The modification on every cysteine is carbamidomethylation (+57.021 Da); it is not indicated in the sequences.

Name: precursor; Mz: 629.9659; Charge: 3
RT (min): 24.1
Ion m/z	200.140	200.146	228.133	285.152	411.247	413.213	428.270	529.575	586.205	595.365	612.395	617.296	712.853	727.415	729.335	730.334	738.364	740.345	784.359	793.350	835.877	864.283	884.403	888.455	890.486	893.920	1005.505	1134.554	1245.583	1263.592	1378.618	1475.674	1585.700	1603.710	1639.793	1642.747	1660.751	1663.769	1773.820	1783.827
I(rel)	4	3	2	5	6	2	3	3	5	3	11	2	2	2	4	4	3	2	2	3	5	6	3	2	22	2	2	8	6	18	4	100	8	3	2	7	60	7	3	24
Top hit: NLGQPDEEDYDAIPRR
Certainty: confident, 99%
Alternatives: none close
Mods: none; Formula: C79H122N24O30; Error: +0.0 ppm; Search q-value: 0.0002; From protein: Argininosuccinate synthase (argG, Q8X9M0); Organism: Escherichia coli; Neutral mass: 1886.876 Da
Marked peaks: 200.140 [a2], 228.133 [b2], 285.152 [b3], 411.247 [y3-NH3], 413.213 [b4], 428.270 [y3], 595.365 [y5-NH3], 612.395 [y5], 727.415 [y6], 729.335 [y12-H2O 2+], 793.350 [y13-H2O 2+], 890.486 [y7], 1005.505 [y8], 1134.554 [y9], 1245.583 [y10-H2O], 1263.592 [y10], 1378.618 [y11], 1475.674 [y12], 1585.700 [y13-H2O], 1603.710 [y13], 1642.747 [y14-H2O], 1660.751 [y14], 1773.820 [y15]

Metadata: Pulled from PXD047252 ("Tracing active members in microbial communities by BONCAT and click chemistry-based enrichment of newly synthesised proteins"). The study covers Saccharomyces cerevisiae and Escherichia coli str. K-12 substr. W3110. The protease here was trypsin. The instrument used was Bruker Daltonics timsTOF series.